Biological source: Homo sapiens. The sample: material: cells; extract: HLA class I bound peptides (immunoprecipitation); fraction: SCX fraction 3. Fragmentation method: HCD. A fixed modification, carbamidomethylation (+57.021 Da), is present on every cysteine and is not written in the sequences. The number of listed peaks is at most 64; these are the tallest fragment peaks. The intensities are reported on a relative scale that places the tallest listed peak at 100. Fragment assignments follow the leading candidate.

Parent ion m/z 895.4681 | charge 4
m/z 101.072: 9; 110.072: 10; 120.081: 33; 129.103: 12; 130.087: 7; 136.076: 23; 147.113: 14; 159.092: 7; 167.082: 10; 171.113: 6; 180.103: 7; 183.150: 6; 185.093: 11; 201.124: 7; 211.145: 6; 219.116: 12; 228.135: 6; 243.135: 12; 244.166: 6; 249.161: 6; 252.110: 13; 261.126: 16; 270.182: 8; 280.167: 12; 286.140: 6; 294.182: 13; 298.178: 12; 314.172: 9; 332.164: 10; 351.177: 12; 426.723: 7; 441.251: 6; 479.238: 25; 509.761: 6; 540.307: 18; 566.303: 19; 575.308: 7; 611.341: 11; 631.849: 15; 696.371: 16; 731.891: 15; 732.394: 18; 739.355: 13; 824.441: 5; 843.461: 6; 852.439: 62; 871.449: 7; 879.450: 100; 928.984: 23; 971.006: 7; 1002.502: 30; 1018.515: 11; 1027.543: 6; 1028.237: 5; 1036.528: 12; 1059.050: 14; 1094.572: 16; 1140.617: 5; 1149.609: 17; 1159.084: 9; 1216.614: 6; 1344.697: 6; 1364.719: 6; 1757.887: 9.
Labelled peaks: 147.113 (y1) | 294.182 (y2) | 441.251 (y3) | 1140.617 (y9) | 1344.697 (y11) | 1757.887 (y15) | 879.450 (y15 2+) | 928.984 (y16 2+) | 1002.502 (y17 2+) | 1059.050 (y18 2+) | 1094.572 (y19 2+) | 1159.084 (y20 2+) | 252.110 (b2) | 351.177 (b3) | 479.238 (b4) | 739.355 (b6) | 852.439 (b7) | 426.723 (b7 2+) | 1036.528 (b9) | 1149.609 (b10) | 575.308 (b10 2+) | 631.849 (b11 2+) | 696.371 (b12 2+) | 731.891 (b13 2+) | 129.103 (y1-H2O) | 130.087 (y1-NH3) | 1018.515 (b9-H2O) | 509.761 (b9-H2O 2+) | 566.303 (b10-H2O 2+) | 824.441 (a7) | 167.082 (internal PS-H2O) | 183.150 (internal IP-CO) | 185.093 (internal PS) | 201.124 (internal SI) | 211.145 (internal IP) | 228.135 (internal VQ) | 243.135 (internal LE) | 261.126 (internal PY) | 280.167 (internal IPS-H2O) | 286.140 (internal PTS) | 298.178 (internal IPS) | 314.172 (internal LEA) | 332.164 (internal ALM[Oxidation]) | 540.307 (internal PSILE) | 611.341 (internal PSILEA) | 101.072 (immonium Q) | 110.072 (immonium H) | 120.081 (immonium F) | 136.076 (immonium Y) | 732.394 (b13 2+ isotope)
Interpretation: NHVQPYIPSILEALM[Oxidation]VPTSQGFTEVRDVFFK
Match confidence: 99%
Formula: C165H252N40O47S
Monoisotopic mass: 3577.8279 Da
Backbone bonds with an ion: 18 of 30
Source protein: Protein Niban 2 (NIBAN2, Q96TA1)
Taxon: Homo sapiens